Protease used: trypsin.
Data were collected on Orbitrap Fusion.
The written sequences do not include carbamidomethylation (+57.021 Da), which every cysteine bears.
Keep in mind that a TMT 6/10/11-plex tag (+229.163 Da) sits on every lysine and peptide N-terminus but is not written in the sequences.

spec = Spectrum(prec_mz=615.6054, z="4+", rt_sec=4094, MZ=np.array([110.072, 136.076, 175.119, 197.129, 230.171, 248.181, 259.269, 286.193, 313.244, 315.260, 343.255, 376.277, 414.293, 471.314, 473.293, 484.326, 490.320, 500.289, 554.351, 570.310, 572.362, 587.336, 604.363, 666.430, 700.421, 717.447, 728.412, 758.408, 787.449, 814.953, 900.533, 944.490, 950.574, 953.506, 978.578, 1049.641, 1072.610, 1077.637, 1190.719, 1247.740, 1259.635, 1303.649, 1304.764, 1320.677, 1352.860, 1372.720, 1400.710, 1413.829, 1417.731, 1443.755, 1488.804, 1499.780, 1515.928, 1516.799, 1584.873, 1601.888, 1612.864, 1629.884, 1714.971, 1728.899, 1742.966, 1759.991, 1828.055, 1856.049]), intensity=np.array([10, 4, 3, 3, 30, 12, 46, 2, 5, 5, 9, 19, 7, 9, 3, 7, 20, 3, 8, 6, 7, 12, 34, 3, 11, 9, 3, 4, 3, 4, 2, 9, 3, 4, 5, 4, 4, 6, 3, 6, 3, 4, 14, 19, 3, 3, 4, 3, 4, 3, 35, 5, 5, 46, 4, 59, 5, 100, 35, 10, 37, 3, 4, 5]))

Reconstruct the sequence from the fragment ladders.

The 4+ precursor at m/z 615.6054 corresponds to a neutral mass of 2458.392 Da.

Take water plus a proton (19.018) as the start and read the y series from the C-terminus:
y1 376.277: +357.259 = K(+229.16)
y2 490.320: +114.043 = N
y3 604.363: +114.043 = N
y4 717.447: +113.084 = L/I
y 1352.860: +635.413 = a gap, left open
y 1515.928: +163.068 = Y
y 1759.991: +244.063 = perhaps D + E (order unknown)
Remaining mass between the last y ion and MH+: 699.41 = a gap, left open

b series read N-terminus first; origin at a proton (1.007):
b1 343.255: +342.248 = L/I with the terminal +229.16
b2 414.293: +71.038 = A
b3 471.314: +57.021 = G
b4 572.362: +101.048 = T
b5 700.421: +128.059 = Q
b7 944.490: +244.069 = perhaps D + E, or M(+15.99) + P (order unknown)
b 1320.677: +376.187 = a gap, left open
b 1417.731: +97.054 = P
b 1516.799: +99.068 = V
b 1629.884: +113.085 = L/I
b 1742.966: +113.082 = L/I
b 1856.049: +113.083 = L/I
The gap from the last b ion to the whole peptide (MH+, less water) is 585.34, which corresponds to a gap, left open

Between the cleavages of b 1320.677 and y 1352.860, by the precursor mass: 213.13 = perhaps G + R, or N + V (order unknown)

Together the steps give LAGTQ(244.069 Da)Y(213.13 Da)PVLLLNNK, with each open stretch written as its mass. I and L are not distinguished.

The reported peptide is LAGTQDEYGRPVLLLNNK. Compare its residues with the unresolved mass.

244.069: DE, 244.070 by calculation
213.13: GR, 213.123 by calculation
The whole peptide comes to 2458.395 Da, against 2458.392 measured.

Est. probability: 0.99
Explained peaks: imm. Y (136.08), int. PV (197.13), cleaved tag (230.17), a1 (315.26), b1 (343.26), y1 (376.28), b2 (414.29), b3 (471.31), y2-NH3 (473.29), y2 (490.32), b4-H2O (554.35), b4 (572.36), y13+++ (587.34), y3 (604.36), b5 (700.42), y4 (717.45), b7 (944.49), b10-NH3 (1303.65), b10 (1320.68), y10 (1352.86), b11-NH3 (1400.71), b11 (1417.73), a12 (1488.80), b12-NH3 (1499.78), y11 (1515.93), b12 (1516.80), a13 (1601.89), b13-NH3 (1612.86), b13 (1629.88), a14 (1714.97), b14 (1742.97), y13 (1759.99), a15 (1828.06), b15 (1856.05)